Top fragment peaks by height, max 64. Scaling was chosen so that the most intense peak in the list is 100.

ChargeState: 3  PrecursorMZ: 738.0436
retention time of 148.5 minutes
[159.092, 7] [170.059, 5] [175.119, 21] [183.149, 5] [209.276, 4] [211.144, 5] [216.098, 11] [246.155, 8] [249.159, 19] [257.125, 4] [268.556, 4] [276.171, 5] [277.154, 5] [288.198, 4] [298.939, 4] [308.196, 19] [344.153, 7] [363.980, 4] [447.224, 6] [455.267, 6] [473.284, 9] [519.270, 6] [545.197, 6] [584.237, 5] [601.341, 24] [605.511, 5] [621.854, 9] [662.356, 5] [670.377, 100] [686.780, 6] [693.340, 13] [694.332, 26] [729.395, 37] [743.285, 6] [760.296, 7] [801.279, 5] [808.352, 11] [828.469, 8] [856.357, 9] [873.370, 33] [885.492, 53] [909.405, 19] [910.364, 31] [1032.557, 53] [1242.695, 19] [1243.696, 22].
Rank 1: SQQWDDIPPIFGVQQQVAR
Estimated confidence: almost certain, 99%
Modified residues: none
Molecular formula: C99H150N28O30
Precursor mass error: +0.8 ppm
Intensity explained: 71%
Cleavages seen: 13 of 18
Protein: Teneurin-3 (TENM3, Q9P273)
Neutral mass: 2211.109 Da
Labelled peaks:
  159.092 imm. W
  175.119 y1
  183.149 internal IP-CO
  211.144 internal IP
  216.098 b2
  246.155 y2
  257.125 internal QQ
  308.196 internal IPP
  344.153 b3
  455.267 internal PPIF
  473.284 y4
  545.197 internal QWDD
  601.341 y5
  621.854 y11(2+)
  670.377 y12(2+)
  729.395 y6
  760.296 b6
  828.469 y7
  856.357 b7-NH3
  873.370 b7
  885.492 y8
  1032.557 y9
  1242.695 y11
  1243.696 y11 M+1

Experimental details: Organism: Homo sapiens. Experimental condition: strain: OVCAR433; material: exosomes from cell culture; health: epithelial ovarian cancer; method: Q Exactive LC-MS/MS. Cleavage enzyme: trypsin. Note that fragmentation was by HCD.